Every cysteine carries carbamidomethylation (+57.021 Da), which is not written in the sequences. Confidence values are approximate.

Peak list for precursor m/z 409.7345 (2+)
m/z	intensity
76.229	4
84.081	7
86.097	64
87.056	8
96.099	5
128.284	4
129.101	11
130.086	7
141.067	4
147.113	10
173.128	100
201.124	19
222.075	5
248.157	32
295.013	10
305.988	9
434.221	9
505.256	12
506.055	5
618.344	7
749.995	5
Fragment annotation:
ion	m/z
y1	147.113
y2	248.157
y4	434.221
y5	505.256
y6	618.344
b2	201.124
y1-H2O	129.101
y1-NH3	130.086
a2	173.128
Imm-K-NH3	84.081
Imm-L/I	86.097
Sequence: SLIAGETK 99%
Modified residues: none
Molecular formula: C35H63N9O13
Error: -0.1 ppm
Explained intensity: 82%
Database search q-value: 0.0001
From protein: Cps2A (cps2A, Q9ZII9)
Order not shown by the fragments: S1-L2, G5-E6

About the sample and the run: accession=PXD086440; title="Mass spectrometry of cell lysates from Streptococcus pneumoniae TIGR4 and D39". Organisms in this study: Streptococcus pneumoniae TIGR4 and Streptococcus pneumoniae D39. Protein digestion was performed with trypsin. Instrument = Q Exactive HF.